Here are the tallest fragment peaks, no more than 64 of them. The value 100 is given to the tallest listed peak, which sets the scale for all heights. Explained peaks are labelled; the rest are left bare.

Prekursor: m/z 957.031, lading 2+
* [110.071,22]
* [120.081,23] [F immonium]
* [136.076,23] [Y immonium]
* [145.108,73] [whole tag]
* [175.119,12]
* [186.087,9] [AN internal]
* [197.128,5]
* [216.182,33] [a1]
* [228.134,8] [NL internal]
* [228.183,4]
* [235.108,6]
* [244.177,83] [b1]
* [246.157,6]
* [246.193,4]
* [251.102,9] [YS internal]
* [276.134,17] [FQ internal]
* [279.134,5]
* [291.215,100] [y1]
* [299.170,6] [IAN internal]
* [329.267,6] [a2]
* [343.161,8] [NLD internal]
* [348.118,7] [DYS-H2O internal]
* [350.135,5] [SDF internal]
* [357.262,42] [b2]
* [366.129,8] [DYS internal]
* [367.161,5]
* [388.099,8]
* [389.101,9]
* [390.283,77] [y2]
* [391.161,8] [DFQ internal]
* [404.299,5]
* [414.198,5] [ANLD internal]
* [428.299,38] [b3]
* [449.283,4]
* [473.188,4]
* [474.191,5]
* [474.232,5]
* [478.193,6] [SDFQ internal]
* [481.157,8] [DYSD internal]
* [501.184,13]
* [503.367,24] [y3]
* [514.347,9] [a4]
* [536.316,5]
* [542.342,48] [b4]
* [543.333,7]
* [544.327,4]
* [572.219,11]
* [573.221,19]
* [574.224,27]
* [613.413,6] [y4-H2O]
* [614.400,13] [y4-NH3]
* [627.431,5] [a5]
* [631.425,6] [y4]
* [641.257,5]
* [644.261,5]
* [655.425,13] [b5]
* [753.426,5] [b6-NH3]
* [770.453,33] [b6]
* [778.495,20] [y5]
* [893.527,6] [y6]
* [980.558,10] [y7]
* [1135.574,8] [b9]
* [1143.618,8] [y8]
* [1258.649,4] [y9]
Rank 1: (+144.10)-VIANLDYSDFQIVK(+144.10) (high, 99%)
PTMs: an iTRAQ 4-plex tag on the N-terminus and an iTRAQ 4-plex tag on K14
Share of listed intensity explained: 80%
Source protein: Acylphosphatase-1 (Acyp1, P56376)
Protein positions: 86-99
Species: Mus musculus
Observed mass: 1912.047 Da
Residues whose order the peaks leave open: none

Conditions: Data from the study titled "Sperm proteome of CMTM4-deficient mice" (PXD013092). Sample organism: Mus musculus. Experimental condition: material: sperm; itraq mix: Cmtm4 knockout and wild type. Cleavage enzyme: trypsin. The data come from Q Exactive.